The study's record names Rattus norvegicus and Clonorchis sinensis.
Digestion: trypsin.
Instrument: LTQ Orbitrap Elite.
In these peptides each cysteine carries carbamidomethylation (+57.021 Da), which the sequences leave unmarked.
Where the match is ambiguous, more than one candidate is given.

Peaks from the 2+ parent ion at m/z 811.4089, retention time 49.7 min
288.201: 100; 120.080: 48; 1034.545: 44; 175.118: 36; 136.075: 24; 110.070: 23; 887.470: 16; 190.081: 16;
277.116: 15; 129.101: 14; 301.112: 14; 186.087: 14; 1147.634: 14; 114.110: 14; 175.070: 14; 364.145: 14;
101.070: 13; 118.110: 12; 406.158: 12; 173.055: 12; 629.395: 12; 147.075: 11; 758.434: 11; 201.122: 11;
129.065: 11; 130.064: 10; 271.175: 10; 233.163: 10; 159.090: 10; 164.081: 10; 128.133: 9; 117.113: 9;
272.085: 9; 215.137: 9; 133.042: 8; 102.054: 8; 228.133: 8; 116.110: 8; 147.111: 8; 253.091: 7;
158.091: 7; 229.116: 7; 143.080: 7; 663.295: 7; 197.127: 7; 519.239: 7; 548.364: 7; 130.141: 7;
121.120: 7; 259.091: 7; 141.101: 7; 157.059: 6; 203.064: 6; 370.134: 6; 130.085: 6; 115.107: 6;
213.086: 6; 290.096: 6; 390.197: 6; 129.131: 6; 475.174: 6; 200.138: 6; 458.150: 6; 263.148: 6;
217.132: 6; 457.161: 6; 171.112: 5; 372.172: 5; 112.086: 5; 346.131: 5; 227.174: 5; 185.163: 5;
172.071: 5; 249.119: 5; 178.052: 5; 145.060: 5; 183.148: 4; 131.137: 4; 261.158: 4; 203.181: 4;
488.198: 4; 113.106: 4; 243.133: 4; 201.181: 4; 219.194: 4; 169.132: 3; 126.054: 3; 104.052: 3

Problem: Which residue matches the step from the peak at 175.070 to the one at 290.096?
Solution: The two peaks differ by 115.026; this matches aspartate (D), residue mass 115.027.

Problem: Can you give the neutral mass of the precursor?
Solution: First m/z − 1.00728, then × 2: 1620.803 Da.

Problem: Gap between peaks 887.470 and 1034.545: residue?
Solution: The spacing comes out at 147.075. That corresponds to phenylalanine (F), residue mass 147.068.

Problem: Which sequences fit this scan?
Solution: SSDGQIFEELLDIR [confident, 99%]

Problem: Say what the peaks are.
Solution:
175.118,y1+ +R
288.201,y2+ +I
629.395,y5+ +LLD
758.434,y6+ +E
887.470,y7+ +E
1034.545,y8+ +F
1147.634,y9+ +I
175.070,b2+ +SS
290.096,b3+ +D
475.174,b5+ +GQ
158.091,y1-NH3+
271.175,y2-NH3+
157.059,b2-H2O+
272.085,b3-H2O+
457.161,b5-H2O+
458.150,b5-NH3+
147.075,a2+
301.112,int. DGQ
372.172,int. EEL
390.197,int. IFE
406.158,int. FEE
519.239,int. IFEE
101.070,Q immonium
102.054,E immonium
112.086,R-NH3 immonium
120.080,F immonium

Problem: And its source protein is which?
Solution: Basement membrane-specific heparan sulfate proteoglycan core protein (CLF_107840, G7YR25, Clonorchis sinensis), residues 159 to 172; the same sequence is also encoded elsewhere (other genes: 1).